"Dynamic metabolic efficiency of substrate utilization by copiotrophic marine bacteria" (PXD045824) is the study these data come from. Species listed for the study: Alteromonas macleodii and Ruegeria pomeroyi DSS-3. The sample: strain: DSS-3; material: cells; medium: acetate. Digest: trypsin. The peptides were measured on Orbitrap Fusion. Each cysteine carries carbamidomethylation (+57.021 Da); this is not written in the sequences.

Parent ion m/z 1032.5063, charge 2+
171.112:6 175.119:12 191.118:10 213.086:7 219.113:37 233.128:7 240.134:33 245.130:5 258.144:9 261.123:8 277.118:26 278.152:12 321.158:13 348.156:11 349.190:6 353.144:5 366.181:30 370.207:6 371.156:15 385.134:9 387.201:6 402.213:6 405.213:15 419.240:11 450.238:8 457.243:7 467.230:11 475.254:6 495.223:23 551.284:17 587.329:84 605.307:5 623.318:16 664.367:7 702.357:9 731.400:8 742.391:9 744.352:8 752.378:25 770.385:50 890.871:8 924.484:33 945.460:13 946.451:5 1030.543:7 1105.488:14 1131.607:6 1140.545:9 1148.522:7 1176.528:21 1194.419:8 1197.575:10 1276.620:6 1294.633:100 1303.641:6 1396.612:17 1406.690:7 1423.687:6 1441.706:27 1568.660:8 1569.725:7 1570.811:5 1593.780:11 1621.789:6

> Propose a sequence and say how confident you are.
FAFEKFPGSEPYLTTAMK - confident, 99%

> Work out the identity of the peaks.
mz,ion
278.152,y2 +MK
349.190,y3 +A
450.238,y4 +T
551.284,y5 +T
664.367,y6 +L
924.484,y8 +PY
1197.575,y11 +GSE
1294.633,y12 +P
1441.706,y13 +F
219.113,b2 +FA
366.181,b3 +F
495.223,b4 +E
623.318,b5 +K
770.385,b6 +F
1140.545,b10
261.123,y2-NH3
1276.620,y12-H2O
1423.687,y13-H2O
605.307,b5-H2O
752.378,b6-H2O
191.118,a2
467.230,a4
742.391,a6
240.134,int EK-H2O
245.130,int FP
258.144,int EK
277.118,int FE
348.156,int AFE
371.156,int PGSE
387.201,int FEK-H2O
405.213,int FEK
475.254,int PYLT
Probable second peptide in the scan: GLDPDGDGYACGWDPAPFR, charge 2, m/z 1033.44; its peaks: b2 171.112, y1 175.119, y3 419.240, y5 587.329, y6 702.357, y8 945.460, y9 1105.488, y10 1176.528, y12 1396.612, y14 1568.660